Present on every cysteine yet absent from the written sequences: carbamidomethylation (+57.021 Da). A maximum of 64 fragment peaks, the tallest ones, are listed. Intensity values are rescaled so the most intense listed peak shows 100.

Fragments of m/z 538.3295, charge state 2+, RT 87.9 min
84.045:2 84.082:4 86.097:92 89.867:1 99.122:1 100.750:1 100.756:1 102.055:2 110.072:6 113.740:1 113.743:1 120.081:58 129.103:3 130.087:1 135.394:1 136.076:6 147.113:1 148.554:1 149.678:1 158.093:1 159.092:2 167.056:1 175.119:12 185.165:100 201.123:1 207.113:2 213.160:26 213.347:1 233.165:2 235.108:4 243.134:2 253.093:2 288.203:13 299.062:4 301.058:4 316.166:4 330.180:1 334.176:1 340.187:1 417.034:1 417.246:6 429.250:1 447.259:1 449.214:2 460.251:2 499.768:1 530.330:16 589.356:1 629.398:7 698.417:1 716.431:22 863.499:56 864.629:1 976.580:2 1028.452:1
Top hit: VIFSVLELR
Chance of being right: 99%
PTMs: none | Formula: C51H86N12O13 | Calculated mass: 1074.6437 Da | Error: +0.7 ppm | Intensity explained: 88% | Bond coverage: 8 of 8 | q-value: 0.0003
What each peak is: immonium E-H2O 84.045, immonium L/I 86.097, immonium E 102.055, immonium F 120.081, y1-NH3 158.093, y1 175.119, a2 185.165, FS-CO internal 207.113, b2 213.160, FS internal 235.108, LE internal 243.134, y2 288.203, FSV-H2O internal 316.166, FSV internal 334.176, y3 417.246, b4-H2O 429.250, b4 447.259, y4 530.330, y5 629.398, y6-H2O 698.417, y6 716.431, y7 863.499, y8 976.580

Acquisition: Protein digestion was performed with trypsin. Note that the instrument was Q Exactive.